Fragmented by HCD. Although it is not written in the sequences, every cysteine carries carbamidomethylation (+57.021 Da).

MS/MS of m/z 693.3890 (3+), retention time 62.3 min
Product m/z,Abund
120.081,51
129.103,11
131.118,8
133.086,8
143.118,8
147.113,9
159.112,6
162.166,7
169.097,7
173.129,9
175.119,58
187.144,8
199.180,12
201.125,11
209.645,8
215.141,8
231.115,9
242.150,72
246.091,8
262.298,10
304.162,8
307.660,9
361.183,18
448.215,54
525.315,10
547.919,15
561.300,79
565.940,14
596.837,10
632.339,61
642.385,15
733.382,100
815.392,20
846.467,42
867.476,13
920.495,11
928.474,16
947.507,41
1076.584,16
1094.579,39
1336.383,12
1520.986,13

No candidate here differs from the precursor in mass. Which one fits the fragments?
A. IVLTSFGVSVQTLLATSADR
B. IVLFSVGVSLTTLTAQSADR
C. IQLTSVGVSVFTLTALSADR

Answer: C

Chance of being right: 99%
Peak assignments:
120.081	imm. F
173.129	int. LS-28
175.119	y_1
187.144	int. LT-28
201.125	int. LS
215.141	int. LT
242.150	b_2
361.183	y_3
448.215	y_4
561.300	y_5
632.339	y_6
642.385	b_6
733.382	y_7
846.467	y_8
947.507	y_9
1076.584	y_10-18
1094.579	y_10